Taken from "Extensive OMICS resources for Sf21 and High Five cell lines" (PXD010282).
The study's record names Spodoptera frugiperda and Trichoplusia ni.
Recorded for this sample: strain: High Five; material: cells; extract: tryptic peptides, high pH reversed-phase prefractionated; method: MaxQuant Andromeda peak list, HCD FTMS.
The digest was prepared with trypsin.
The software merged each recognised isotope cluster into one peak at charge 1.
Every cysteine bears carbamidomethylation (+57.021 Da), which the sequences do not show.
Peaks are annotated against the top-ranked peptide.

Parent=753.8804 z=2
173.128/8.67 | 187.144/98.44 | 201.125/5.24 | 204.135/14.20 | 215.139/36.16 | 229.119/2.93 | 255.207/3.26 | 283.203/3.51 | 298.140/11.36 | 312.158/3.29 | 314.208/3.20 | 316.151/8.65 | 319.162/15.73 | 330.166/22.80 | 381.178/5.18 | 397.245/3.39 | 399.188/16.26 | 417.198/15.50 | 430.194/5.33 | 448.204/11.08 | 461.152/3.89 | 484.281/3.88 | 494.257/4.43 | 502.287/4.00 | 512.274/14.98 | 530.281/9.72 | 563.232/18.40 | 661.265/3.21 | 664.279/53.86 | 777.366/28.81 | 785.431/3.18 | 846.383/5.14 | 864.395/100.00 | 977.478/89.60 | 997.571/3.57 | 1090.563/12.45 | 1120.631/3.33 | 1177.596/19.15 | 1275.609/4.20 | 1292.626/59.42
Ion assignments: 204.135 = y2, 319.162 = y3, 448.204 = y4, 563.232 = y5, 664.279 = y6, 777.366 = y7, 864.395 = y8, 977.478 = y9, 1090.563 = y10, 1177.596 = y11, 1292.626 = y12, 215.139 = b2, 330.166 = b3, 417.198 = b4, 530.281 = b5, 430.194 = y4-H2O, 846.383 = y8-H2O, 312.158 = b3-H2O, 399.188 = b4-H2O, 512.274 = b5-H2O, 187.144 = a2, 502.287 = a5, 173.128 = int. SL-CO, 201.125 = int. SL, 229.119 = int. LD, 298.140 = int. LDS-H2O, 314.208 = int. SLL, 316.151 = int. LDS, 461.152 = int. TDEN[+0.9840]
Rank 1: TLDSLLSITDEN[+0.9840]GK (confidence 99%)
Mods: deamidation on N12; Theoretical neutral mass: 1505.7461 Da; Matched intensity: 94%; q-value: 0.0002; Source protein: DNA repair protein RAD50 (LOC113498435, A0A7E5W0S4); Protein positions: 114-127